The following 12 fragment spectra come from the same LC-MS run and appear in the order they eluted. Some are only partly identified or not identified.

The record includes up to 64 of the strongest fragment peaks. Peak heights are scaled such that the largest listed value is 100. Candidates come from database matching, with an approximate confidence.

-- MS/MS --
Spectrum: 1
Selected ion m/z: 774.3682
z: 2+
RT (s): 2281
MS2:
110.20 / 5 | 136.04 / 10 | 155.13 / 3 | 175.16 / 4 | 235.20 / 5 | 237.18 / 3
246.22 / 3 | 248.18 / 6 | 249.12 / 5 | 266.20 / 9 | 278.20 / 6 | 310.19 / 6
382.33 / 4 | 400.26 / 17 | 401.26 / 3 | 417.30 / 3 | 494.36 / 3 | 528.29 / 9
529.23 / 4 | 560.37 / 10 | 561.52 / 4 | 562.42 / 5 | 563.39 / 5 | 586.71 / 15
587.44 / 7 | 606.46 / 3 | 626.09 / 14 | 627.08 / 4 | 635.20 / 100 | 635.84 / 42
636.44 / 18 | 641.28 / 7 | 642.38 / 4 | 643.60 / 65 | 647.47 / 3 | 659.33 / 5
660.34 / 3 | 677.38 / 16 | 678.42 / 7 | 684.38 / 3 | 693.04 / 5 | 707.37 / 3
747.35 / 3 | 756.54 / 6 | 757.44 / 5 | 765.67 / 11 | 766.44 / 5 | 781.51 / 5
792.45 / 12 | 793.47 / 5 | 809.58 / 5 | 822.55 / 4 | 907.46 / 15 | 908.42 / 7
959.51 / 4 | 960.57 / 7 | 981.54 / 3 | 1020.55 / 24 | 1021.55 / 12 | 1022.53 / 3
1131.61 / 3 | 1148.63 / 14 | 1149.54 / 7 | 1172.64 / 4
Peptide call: YVHQLDN(+0.98)NASVMR
Assignment confidence: 0.90
Other contenders: YVHQLDNN(+0.98)ASVMR (prob. 0.05)
Too few site-determining ions to place the modification firmly.
Fragment annotation for the leading candidate: [(175.16, "y1"), (563.39, "y5"), (677.38, "y6"), (792.45, "y7"), (907.46, "y8"), (1020.55, "y9"), (1148.63, "y10"), (643.60, "y11^2"), (693.04, "y12^2"), (400.26, "b3"), (528.29, "b4"), (641.28, "b5"), (756.54, "b6"), (659.33, "y6-H2O"), (1131.61, "y10-NH3"), (382.33, "b3-H2O"), (235.20, "a2"), (765.67, "p-H2O^2"), (110.20, "immonium H"), (401.26, "b3 13C"), (529.23, "b4 13C"), (642.38, "b5 13C"), (678.42, "y6 13C"), (793.47, "y7 13C"), (908.42, "y8 13C"), (1021.55, "y9 13C"), (1149.54, "y10 13C")]

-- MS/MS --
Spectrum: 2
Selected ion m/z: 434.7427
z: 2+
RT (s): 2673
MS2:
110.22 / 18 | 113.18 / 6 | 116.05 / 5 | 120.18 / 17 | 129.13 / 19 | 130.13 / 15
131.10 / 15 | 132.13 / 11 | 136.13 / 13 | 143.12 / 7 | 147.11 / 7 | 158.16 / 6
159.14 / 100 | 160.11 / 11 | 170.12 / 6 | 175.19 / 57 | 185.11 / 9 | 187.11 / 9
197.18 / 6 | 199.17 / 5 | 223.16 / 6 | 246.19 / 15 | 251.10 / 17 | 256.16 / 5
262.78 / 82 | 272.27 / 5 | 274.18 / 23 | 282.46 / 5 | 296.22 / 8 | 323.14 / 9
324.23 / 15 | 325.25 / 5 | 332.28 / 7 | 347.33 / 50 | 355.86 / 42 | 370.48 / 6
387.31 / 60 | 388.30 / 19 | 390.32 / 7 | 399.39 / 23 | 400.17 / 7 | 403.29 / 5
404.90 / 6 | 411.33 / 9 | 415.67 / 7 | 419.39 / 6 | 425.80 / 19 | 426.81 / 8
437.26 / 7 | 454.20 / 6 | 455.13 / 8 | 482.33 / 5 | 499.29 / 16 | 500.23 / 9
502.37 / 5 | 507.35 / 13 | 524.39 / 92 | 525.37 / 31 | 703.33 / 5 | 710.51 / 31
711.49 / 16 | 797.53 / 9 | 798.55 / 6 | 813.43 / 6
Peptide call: ASWHLVR
Assignment confidence: 0.99
Fragment annotation: [(175.19, "y1"), (274.18, "y2"), (387.31, "y3"), (524.39, "y4"), (262.78, "y4^2"), (710.51, "y5"), (355.86, "y5^2"), (797.53, "y6"), (399.39, "y6^2"), (482.33, "b4"), (158.16, "y1-NH3"), (256.16, "y2-H2O"), (507.35, "y4-NH3"), (425.80, "p-H2O^2"), (110.22, "immonium H"), (388.30, "y3 13C"), (525.37, "y4 13C"), (711.49, "y5 13C"), (798.55, "y6 13C")]

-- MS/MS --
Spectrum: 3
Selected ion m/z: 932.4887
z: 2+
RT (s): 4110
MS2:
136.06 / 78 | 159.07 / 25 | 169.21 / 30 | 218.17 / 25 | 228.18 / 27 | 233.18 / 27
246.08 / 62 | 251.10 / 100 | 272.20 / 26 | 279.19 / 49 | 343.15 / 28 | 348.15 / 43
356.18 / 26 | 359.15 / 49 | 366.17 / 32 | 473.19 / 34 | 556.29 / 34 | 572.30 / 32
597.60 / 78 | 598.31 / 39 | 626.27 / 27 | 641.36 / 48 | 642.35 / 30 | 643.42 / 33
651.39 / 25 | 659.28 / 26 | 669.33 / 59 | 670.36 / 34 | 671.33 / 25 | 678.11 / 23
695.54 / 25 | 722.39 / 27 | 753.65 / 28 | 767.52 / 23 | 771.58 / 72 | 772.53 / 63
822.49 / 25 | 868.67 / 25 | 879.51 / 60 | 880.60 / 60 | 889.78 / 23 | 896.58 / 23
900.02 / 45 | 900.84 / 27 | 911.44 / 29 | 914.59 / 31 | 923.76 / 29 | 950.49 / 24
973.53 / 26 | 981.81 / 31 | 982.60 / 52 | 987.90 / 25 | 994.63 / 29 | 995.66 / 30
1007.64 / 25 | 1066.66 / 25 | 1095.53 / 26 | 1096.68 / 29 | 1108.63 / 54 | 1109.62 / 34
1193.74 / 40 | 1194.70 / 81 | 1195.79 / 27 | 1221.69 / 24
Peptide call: NMINVALNN(+0.98)GTLQHPVK
Assignment confidence: 0.95
Fragment annotation: [(343.15, "y3"), (822.49, "y7"), (879.51, "y8"), (994.63, "y9"), (1108.63, "y10"), (1221.69, "y11"), (753.65, "y14^2"), (359.15, "b3"), (473.19, "b4"), (572.30, "b5"), (643.42, "b6"), (228.18, "y2-H2O"), (626.27, "b6-NH3"), (218.17, "a2"), (246.08, "b2 or y2"), (923.76, "p-H2O^2"), (1109.62, "y10 13C")]

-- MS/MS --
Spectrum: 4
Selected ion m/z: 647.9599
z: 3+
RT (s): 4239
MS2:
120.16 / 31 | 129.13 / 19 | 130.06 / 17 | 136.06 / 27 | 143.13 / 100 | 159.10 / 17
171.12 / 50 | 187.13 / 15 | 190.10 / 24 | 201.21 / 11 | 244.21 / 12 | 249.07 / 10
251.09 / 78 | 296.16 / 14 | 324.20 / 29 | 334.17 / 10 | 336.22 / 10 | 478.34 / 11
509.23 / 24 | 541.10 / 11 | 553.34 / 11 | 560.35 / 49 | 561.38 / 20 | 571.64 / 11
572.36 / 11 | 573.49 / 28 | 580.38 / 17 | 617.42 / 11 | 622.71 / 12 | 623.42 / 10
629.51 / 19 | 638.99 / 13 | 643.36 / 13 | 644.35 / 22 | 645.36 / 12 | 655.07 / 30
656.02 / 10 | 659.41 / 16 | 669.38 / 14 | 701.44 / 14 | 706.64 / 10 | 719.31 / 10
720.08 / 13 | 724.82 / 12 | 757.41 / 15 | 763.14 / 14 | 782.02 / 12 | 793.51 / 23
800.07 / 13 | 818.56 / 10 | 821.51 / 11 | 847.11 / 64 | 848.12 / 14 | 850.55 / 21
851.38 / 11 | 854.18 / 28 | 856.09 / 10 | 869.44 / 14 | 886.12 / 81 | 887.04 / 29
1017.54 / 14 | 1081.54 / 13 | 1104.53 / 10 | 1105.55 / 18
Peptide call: AVADFEYEMQLAHM(+15.99)NR picked at isotope +1
Assignment confidence: 0.90
Fragment annotation: [(644.35, "y5"), (757.41, "y6"), (509.23, "y8^2"), (655.07, "y10^2"), (719.31, "y11^2"), (850.55, "y13^2"), (886.12, "y14^2"), (171.12, "b2"), (143.13, "a2"), (573.49, "y9^2 or y4"), (120.16, "immonium F"), (136.06, "immonium Y")]

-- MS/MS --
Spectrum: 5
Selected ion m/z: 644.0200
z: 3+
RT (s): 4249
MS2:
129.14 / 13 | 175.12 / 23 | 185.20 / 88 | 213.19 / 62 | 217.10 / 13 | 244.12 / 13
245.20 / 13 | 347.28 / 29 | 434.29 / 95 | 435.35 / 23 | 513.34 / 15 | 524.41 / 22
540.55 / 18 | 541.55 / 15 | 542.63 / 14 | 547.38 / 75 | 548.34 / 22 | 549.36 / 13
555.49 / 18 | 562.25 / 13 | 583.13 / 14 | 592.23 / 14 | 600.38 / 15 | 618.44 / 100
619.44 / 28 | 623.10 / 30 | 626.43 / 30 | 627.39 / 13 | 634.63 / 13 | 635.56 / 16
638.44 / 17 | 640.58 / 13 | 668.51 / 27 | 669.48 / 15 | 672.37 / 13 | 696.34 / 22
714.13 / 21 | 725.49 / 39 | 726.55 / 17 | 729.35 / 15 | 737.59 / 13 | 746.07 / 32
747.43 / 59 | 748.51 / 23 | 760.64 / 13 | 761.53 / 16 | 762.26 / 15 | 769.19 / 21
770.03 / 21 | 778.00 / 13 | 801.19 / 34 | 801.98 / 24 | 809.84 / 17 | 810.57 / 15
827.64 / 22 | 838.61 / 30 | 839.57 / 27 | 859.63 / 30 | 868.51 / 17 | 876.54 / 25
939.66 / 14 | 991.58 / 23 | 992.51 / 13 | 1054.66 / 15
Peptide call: LVDKVIGITN(+0.98)EEAISTAR
Assignment confidence: 0.98
Fragment annotation: [(175.12, "y1"), (347.28, "y3"), (434.29, "y4"), (547.38, "y5"), (618.44, "y6"), (747.43, "y7"), (876.54, "y8"), (991.58, "y9"), (859.63, "y16^2"), (213.19, "b2"), (555.49, "b5"), (668.51, "b6"), (725.49, "b7"), (838.61, "b8"), (939.66, "b9"), (1054.66, "b10"), (600.38, "y6-H2O"), (185.20, "a2"), (810.57, "a8"), (435.35, "y4 13C"), (548.34, "y5 13C"), (619.44, "y6 13C"), (669.48, "b6 13C"), (726.55, "b7 13C"), (748.51, "y7 13C"), (992.51, "y9 13C")]

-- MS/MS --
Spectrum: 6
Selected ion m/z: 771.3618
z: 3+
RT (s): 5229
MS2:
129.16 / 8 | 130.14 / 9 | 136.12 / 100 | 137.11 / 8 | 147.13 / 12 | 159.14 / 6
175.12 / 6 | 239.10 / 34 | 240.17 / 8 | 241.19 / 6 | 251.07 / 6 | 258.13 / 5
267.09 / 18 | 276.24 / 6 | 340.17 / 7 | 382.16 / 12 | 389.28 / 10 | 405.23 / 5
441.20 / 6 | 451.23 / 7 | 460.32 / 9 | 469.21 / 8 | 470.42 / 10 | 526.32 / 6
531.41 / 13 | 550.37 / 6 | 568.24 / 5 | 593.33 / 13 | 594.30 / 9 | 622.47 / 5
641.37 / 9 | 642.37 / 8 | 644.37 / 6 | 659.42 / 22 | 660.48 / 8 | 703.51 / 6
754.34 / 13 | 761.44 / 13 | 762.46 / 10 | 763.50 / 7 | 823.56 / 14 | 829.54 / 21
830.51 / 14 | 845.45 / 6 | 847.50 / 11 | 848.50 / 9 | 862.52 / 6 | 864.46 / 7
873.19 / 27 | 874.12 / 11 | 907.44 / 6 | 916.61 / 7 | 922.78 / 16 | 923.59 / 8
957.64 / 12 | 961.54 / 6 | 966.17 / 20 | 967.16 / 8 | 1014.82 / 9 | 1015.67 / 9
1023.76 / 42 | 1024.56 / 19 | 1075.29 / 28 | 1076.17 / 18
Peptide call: YCDSVVCHIN[+0.9840]GYQGIQAALEK
Assignment confidence: 0.85
Fragment annotation: [(147.13, "y1"), (276.24, "y2"), (389.28, "y3"), (460.32, "y4"), (531.41, "y5"), (659.42, "y6"), (829.54, "y8"), (957.64, "y9"), (703.51, "y13^2"), (823.56, "y15^2"), (873.19, "y16^2"), (922.78, "y17^2"), (966.17, "y18^2"), (1023.76, "y19^2"), (1075.29, "y20^2"), (267.09, "b2"), (382.16, "b3"), (469.21, "b4"), (907.44, "b8"), (129.16, "y1-H2O"), (130.14, "y1-NH3"), (258.13, "y2-H2O"), (641.37, "y6-H2O"), (451.23, "b4-H2O"), (239.10, "a2"), (441.20, "a4"), (136.12, "immonium Y"), (660.48, "y6 13C"), (830.51, "y8 13C")]

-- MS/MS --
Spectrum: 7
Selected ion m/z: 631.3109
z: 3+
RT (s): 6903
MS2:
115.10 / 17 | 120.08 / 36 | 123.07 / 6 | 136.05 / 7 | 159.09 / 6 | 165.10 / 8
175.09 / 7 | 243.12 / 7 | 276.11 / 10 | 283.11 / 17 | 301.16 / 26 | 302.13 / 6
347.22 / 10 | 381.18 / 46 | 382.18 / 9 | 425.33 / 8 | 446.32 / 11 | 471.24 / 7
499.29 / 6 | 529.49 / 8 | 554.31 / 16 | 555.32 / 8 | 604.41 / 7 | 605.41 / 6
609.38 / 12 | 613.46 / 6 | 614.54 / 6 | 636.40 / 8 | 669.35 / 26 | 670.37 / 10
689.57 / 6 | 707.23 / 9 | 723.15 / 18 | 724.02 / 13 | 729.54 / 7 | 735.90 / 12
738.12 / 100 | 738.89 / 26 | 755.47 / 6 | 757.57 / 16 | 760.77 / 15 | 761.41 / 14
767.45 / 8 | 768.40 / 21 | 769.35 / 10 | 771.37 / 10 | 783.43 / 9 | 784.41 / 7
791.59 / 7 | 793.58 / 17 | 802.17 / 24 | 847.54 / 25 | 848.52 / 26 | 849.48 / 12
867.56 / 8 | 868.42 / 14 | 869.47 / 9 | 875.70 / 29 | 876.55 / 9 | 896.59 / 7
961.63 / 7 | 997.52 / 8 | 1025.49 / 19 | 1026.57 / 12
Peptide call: unassigned

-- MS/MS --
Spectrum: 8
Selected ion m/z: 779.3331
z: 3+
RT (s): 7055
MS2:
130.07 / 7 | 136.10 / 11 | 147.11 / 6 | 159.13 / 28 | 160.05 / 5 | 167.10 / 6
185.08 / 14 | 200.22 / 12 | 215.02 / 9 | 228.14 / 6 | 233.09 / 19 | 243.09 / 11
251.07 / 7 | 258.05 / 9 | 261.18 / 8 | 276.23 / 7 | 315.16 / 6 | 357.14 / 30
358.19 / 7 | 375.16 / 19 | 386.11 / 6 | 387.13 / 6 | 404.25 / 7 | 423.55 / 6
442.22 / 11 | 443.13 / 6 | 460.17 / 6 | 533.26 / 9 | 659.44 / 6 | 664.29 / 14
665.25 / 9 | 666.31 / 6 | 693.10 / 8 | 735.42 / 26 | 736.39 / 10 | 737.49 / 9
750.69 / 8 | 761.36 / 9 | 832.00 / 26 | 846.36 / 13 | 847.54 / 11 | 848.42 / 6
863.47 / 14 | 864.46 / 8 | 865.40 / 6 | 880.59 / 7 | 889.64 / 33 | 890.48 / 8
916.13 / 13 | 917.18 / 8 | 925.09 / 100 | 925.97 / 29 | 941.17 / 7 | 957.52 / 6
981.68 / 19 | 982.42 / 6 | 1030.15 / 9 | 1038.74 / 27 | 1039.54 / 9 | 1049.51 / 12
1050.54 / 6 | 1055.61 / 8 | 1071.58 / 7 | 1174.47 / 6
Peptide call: EMNIADYDAELWQAMEQEK and a sodium ion in place of a proton (+21.982 Da), position not fixed by the fragments
Assignment confidence: 0.90
Fragment annotation: [(147.11, "y1"), (276.23, "y2"), (404.25, "y3"), (533.26, "y4"), (664.29, "y5"), (735.42, "y6"), (863.47, "y7"), (1049.51, "y8"), (693.10, "y11^2"), (750.69, "y12^2"), (832.00, "y13^2"), (889.64, "y14^2"), (925.09, "y15^2"), (981.68, "y16^2"), (1038.74, "y17^2"), (261.18, "b2"), (375.16, "b3"), (1174.47, "b10"), (130.07, "y1-NH3"), (846.36, "y7-NH3"), (880.59, "y14-H2O^2"), (916.13, "y15-H2O^2"), (243.09, "b2-H2O"), (357.14, "b3-H2O"), (233.09, "a2"), (136.10, "immonium Y"), (159.13, "immonium W"), (736.39, "y6 13C"), (864.46, "y7 13C"), (1050.54, "y8 13C")]

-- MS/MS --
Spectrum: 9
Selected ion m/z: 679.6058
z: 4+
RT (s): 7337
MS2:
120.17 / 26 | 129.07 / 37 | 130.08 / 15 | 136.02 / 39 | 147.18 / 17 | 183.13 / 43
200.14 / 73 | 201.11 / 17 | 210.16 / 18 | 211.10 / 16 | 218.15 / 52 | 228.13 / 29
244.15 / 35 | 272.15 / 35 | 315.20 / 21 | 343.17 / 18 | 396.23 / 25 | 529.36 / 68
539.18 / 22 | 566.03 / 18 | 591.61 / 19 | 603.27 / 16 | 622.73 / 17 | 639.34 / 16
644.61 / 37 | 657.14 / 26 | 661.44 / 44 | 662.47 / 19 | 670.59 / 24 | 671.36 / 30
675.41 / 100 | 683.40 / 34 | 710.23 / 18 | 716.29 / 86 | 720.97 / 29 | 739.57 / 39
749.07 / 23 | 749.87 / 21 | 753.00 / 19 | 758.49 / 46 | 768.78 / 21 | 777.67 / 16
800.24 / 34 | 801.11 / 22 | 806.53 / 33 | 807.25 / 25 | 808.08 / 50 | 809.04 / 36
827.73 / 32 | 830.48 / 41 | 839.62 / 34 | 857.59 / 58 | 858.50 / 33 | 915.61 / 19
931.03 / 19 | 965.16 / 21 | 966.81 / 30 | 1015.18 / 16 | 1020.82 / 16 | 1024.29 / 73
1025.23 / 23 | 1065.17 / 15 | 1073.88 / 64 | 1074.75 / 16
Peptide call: QVAN(+0.98)GVVDAFVHTVEQYVTKPVDAK
Assignment confidence: 0.80
Fragment annotation: [(147.18, "y1"), (218.15, "y2"), (529.36, "y5"), (758.49, "y7"), (739.57, "y13^2"), (808.08, "y14^2"), (539.18, "y14^3"), (931.03, "y16^2"), (966.81, "y17^2"), (1024.29, "y18^2"), (683.40, "y18^3"), (1073.88, "y19^2"), (716.29, "y19^3"), (806.53, "y22^3"), (830.48, "y23^3"), (228.13, "b2"), (670.59, "b13^2"), (129.07, "y1-H2O"), (315.20, "y3-H2O"), (1015.18, "y18-H2O^2"), (210.16, "b2-H2O"), (396.23, "b4-H2O"), (200.14, "a2 or y2-H2O"), (857.59, "y8 or y15^2"), (675.41, "p-H2O^4"), (120.17, "immonium F"), (136.02, "immonium Y")]

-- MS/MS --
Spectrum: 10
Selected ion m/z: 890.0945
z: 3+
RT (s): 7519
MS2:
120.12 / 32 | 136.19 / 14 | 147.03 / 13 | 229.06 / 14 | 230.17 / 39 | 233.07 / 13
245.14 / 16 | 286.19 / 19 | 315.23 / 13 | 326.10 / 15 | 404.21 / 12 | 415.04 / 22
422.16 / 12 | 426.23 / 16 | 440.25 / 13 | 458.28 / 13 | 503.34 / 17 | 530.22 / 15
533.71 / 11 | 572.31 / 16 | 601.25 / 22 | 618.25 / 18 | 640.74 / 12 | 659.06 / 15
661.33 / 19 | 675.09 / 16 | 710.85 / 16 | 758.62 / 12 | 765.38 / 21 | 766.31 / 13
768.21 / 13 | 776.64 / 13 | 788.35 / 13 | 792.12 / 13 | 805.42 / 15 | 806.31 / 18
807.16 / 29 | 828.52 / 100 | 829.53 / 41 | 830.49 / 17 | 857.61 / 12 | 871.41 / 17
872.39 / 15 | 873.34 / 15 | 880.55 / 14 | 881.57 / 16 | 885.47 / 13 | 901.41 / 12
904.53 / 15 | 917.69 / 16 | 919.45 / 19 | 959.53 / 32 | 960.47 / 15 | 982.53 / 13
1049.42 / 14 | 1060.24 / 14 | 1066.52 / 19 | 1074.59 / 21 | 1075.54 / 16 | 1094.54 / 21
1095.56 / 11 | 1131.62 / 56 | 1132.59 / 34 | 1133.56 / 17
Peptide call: FEQADGGTLFLDEIGDMPLDVQTR picked at isotope +1
Assignment confidence: 0.90
Fragment annotation: [(404.21, "y3"), (503.34, "y4"), (618.25, "y5"), (828.52, "y7"), (959.53, "y8"), (1074.59, "y9"), (1131.62, "y10"), (806.31, "b8"), (919.45, "b9"), (1066.52, "b10"), (458.28, "b4-H2O"), (901.41, "b9-H2O"), (788.35, "b8-H2O or b15-H2O^2"), (120.12, "immonium F"), (829.53, "y7 13C"), (960.47, "y8 13C"), (1075.54, "y9 13C")]

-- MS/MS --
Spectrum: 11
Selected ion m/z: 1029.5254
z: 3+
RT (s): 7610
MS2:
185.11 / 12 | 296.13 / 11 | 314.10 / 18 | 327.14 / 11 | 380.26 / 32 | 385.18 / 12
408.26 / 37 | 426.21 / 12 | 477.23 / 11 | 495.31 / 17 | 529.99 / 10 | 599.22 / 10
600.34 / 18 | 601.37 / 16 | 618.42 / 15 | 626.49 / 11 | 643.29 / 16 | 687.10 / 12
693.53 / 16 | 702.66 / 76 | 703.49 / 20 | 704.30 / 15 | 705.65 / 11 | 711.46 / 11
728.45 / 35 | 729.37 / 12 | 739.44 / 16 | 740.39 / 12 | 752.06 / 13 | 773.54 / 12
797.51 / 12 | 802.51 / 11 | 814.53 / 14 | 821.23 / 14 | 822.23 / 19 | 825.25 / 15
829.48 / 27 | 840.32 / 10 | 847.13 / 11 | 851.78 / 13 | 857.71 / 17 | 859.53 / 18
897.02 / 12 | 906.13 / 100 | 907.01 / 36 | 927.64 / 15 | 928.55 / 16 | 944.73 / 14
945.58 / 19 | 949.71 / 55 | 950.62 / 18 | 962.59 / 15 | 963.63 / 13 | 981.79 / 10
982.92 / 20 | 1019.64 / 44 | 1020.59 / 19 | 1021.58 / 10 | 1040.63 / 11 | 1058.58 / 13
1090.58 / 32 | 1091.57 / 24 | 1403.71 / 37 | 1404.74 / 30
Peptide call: LATMSNPVLM[+15.9949]LSPGPGVPSEAGCMPELLTR picked at isotope +2
Assignment confidence: 0.50
Other contenders: LATMSNPVLMLSP[+15.9949]GPGVPSEAGCMPELLTR picked at isotope +2 (prob. 0.25); LATMSNPVLMLSPGP[+15.9949]GVPSEAGCMPELLTR picked at isotope +2 (prob. 0.15)
Too few site-determining ions to place the modification firmly.
Fragment annotation for the leading candidate: [(728.45, "y6"), (859.53, "y7"), (962.59, "y8"), (1019.64, "y9"), (1090.58, "y10"), (1403.71, "y13"), (702.66, "y13^2"), (752.06, "y14^2"), (857.71, "y17^2"), (906.13, "y18^2"), (949.71, "y19^2"), (185.11, "b2"), (618.42, "b6"), (814.53, "b8"), (927.64, "b9"), (711.46, "y6-NH3"), (897.02, "y18-H2O^2"), (600.34, "b6-H2O"), (797.51, "b8-NH3"), (729.37, "y6 13C"), (1020.59, "y9 13C"), (1091.57, "y10 13C"), (1404.74, "y13 13C")]

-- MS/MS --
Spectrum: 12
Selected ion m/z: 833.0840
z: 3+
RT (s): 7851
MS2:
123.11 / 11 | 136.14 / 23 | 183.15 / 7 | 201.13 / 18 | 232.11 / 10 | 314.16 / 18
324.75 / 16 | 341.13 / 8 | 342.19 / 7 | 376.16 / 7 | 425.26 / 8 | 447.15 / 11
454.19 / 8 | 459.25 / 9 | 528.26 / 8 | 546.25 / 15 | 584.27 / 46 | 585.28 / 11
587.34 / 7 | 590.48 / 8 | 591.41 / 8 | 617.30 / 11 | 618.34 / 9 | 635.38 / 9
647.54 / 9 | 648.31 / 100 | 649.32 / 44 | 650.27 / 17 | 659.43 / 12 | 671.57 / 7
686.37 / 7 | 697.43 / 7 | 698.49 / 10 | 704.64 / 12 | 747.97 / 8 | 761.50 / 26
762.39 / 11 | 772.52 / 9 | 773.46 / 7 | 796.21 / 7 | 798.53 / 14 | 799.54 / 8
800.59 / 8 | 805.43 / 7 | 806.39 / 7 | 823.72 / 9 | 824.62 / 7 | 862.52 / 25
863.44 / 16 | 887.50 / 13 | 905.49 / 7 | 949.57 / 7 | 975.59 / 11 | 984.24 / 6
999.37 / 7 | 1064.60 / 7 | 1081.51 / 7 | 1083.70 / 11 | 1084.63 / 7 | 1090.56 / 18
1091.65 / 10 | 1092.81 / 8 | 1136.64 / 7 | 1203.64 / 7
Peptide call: EALYSAPYDAVILDLTLPGM(+15.99)DGR picked at isotope +1
Assignment confidence: 0.70
Other contenders: EALYSAPYDAVILDLTLP(+15.99)GMDGR picked at isotope +1 (prob. 0.30)
Too few site-determining ions to place the modification firmly.
Fragment annotation for the leading candidate: [(232.11, "y2"), (648.31, "y6"), (324.75, "y6^2"), (862.52, "y8"), (975.59, "y9"), (1090.56, "y10"), (1203.64, "y11"), (201.13, "b2"), (314.16, "b3"), (635.38, "b6"), (1081.51, "b10"), (647.54, "b12^2"), (183.15, "b2-H2O"), (459.25, "b4-H2O"), (617.30, "b6-H2O"), (546.25, "b5-H2O or y10^2"), (761.50, "y7 or b14^2"), (136.14, "immonium Y"), (649.32, "y6 13C"), (863.44, "y8 13C"), (1091.65, "y10 13C")]

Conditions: Digestion: trypsin. The peptide ions were fragmented by HCD; the mass spectrometer was Orbitrap Fusion. MS2 resolution: low (0.5 m/z tolerance).